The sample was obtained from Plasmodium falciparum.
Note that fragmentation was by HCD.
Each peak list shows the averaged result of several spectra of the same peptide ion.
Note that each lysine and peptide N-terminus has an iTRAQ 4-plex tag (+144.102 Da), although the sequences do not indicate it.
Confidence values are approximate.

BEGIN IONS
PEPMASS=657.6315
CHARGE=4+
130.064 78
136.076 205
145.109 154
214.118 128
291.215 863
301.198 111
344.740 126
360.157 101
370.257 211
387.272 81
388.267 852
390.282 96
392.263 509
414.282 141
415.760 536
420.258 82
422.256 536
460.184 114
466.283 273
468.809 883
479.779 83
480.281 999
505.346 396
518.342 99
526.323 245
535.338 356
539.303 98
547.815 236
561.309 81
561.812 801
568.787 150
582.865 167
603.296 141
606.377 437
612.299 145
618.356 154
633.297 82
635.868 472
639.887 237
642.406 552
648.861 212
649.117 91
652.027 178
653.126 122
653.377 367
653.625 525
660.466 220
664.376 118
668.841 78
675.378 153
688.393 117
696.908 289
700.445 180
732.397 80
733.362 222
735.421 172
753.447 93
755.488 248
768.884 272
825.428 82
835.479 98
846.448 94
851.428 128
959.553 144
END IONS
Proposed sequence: KLWNEYINNIDYIKPK (99%)
Mods: only the fixed ones
Calculated mass: 2626.4970 Da
Explained intensity: 53%
Backbone bonds with an ion: 12 of 15
Interpreted peaks: 291.22 -> y1 | 388.27 -> y2 | 660.47 -> y3 | 387.27 -> y4 2+ | 468.81 -> y5 2+ | 526.32 -> y6 2+ | 582.87 -> y7 2+ | 639.89 -> y8 2+ | 696.91 -> y9 2+ | 753.45 -> y10 2+ | 415.76 -> b4 2+ | 959.55 -> b5 | 480.28 -> b5 2+ | 561.81 -> b6 2+ | 618.36 -> b7 2+ | 675.38 -> b8 2+ | 732.40 -> b9 2+ | 846.45 -> b11 2+ | 370.26 -> y2-H2O | 688.39 -> y9-NH3 2+ | 653.13 -> precursor-H2O 4+ | 653.38 -> precursor-NH3 4+ | 664.38 -> internal DYIK | 136.08 -> imm Y | 145.11 -> tag ion | 653.63 -> precursor-NH3 4+ iso1